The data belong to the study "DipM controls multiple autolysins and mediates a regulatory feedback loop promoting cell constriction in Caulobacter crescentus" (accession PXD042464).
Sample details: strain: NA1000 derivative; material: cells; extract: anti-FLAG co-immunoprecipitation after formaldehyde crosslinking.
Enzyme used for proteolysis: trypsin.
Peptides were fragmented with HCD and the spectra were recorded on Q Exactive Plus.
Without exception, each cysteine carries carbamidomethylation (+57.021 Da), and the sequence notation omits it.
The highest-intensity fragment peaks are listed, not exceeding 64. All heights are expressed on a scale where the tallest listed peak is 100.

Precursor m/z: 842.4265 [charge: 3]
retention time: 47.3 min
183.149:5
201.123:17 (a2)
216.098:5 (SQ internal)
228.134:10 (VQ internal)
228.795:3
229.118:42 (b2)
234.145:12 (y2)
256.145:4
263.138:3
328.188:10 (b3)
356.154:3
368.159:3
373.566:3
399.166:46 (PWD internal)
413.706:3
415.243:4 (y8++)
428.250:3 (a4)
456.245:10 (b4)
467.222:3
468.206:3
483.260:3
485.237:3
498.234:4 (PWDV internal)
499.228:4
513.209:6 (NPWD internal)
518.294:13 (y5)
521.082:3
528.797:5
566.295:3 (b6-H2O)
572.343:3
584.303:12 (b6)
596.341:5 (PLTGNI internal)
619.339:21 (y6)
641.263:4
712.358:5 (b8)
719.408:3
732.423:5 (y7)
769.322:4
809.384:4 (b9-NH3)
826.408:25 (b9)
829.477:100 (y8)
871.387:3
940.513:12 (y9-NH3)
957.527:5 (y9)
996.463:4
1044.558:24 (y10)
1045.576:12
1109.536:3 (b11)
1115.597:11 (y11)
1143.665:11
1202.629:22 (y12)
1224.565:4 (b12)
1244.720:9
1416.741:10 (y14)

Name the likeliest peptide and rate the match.
VEVQGAGANPWDVSASQPLTGNISK
ID confidence: 99%
Not ruled out: nothing close

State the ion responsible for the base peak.
m/z 829.477 is identified as y8, representing the last 8 residues (PLTGNISK), charge 1+.

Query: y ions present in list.
y2, y5, y6, y7, y8, y9, y10, y11, y12 and y14.

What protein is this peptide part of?
CBM-cenC domain-containing protein (CCNA_01604, A0A0H3C9V4), residues 70 to 94.

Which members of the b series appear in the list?
b2, b3, b4, b6, b8, b9, b11 and b12.